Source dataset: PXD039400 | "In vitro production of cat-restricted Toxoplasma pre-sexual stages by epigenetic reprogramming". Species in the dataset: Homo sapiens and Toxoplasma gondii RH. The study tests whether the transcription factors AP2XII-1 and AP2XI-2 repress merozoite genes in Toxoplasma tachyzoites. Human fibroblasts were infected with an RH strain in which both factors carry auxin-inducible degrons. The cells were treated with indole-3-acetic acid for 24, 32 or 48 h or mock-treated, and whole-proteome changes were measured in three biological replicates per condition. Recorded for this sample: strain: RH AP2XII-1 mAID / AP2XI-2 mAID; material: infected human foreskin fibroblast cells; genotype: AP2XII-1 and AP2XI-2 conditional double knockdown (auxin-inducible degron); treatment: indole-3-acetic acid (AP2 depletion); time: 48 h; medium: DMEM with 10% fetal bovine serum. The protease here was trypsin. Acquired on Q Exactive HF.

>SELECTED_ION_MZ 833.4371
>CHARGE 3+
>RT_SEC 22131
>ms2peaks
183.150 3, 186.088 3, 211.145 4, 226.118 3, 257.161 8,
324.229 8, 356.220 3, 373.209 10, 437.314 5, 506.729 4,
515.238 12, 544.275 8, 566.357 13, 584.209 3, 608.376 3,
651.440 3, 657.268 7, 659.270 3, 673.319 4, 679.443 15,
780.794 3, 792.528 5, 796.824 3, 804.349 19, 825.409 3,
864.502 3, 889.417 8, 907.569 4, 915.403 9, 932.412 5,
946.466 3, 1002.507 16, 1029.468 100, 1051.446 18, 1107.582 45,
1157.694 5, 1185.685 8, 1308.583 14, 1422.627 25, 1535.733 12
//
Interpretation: unassigned
Observed mass: 2497.289 Da